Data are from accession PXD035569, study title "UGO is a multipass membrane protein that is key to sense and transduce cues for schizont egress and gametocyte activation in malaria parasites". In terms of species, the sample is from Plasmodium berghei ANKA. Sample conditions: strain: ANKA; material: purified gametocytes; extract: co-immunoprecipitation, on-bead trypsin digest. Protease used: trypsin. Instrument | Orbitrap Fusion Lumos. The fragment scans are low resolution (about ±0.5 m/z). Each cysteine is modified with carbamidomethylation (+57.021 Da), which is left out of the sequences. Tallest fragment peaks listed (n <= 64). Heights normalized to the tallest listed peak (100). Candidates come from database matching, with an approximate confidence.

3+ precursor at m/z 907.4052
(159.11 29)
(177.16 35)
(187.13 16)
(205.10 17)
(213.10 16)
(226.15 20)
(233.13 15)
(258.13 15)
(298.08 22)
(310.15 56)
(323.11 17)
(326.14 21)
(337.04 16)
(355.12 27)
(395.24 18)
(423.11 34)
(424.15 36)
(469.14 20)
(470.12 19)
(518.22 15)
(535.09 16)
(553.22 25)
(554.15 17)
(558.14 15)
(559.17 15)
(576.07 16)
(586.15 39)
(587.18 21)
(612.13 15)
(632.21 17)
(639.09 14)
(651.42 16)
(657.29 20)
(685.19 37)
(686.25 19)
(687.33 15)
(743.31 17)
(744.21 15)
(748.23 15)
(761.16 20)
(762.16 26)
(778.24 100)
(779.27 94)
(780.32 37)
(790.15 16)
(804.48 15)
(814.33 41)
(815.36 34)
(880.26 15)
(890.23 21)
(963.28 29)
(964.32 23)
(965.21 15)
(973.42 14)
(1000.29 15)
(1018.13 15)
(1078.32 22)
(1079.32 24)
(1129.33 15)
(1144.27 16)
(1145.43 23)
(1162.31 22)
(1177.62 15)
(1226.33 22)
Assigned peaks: 310.15 is y2, 424.15 is y3, 553.22 is y4, 778.24 is y6, 963.28 is y8, 1078.32 is y9, 205.10 is b2, 790.15 is b7, 748.23 is b12^2, 535.09 is y4-18, 177.16 is a2, 159.11 is imm W
Proposed sequence: GFYPPDIYVEWQM[+15.9949]N[+0.9840]GQPQENYK
Certainty: 0.55
Other possibilities: GFYPPDIYVEWQM[+15.9949]NGQPQ[+0.9840]ENYK 0.20; GFYPPDIYVEWQM[+15.9949]NGQ[+0.9840]PQENYK 0.05